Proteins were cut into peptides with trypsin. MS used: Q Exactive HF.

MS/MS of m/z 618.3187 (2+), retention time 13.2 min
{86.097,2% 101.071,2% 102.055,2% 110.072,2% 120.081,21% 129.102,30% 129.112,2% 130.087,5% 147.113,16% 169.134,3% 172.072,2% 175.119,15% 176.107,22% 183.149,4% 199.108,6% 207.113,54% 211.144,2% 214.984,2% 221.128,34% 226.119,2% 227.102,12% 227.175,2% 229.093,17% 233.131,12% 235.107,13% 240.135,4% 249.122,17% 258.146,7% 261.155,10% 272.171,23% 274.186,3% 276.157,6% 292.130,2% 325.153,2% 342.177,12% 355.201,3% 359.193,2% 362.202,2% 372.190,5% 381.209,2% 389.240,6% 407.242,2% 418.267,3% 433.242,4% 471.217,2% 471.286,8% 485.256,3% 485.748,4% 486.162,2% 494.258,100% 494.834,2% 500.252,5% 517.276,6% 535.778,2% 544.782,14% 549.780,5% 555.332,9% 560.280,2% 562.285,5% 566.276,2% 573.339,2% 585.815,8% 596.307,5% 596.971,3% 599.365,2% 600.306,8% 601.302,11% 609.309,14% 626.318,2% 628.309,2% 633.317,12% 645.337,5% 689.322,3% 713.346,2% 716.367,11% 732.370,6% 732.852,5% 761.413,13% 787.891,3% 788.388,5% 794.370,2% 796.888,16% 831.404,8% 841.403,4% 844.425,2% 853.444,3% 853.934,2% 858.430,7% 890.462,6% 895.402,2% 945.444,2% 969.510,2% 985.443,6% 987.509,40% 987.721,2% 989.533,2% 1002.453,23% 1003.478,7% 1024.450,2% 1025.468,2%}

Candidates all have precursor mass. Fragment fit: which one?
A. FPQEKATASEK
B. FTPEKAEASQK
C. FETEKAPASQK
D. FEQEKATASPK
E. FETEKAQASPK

Option B. Counting the matched b and y ions gives 3 for A, 12 for B, 4 for C, 2 for D and 2 for E.

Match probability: 99%
Fragment annotation:
m/z 147.11: y1+
m/z 362.20: y3+
m/z 433.24: y4+
m/z 562.29: y5+
m/z 633.32: y6+
m/z 761.41: y7+
m/z 381.21: y7++
m/z 890.46: y8+
m/z 987.51: y9+
m/z 494.26: y9++
m/z 544.78: y10++
m/z 249.12: b2+
m/z 129.10: y1-H2O+
m/z 130.09: y1-NH3+
m/z 258.15: y2-NH3+
m/z 969.51: y9-H2O+
m/z 485.26: y9-H2O++
m/z 485.75: y9-NH3++
m/z 535.78: y10-H2O++
m/z 221.13: a2+
m/z 609.31: parent-H2O++
m/z 626.32: internal-PEKAEA
m/z 101.07: imm(Q)
m/z 102.06: imm(E)
m/z 120.08: imm(F)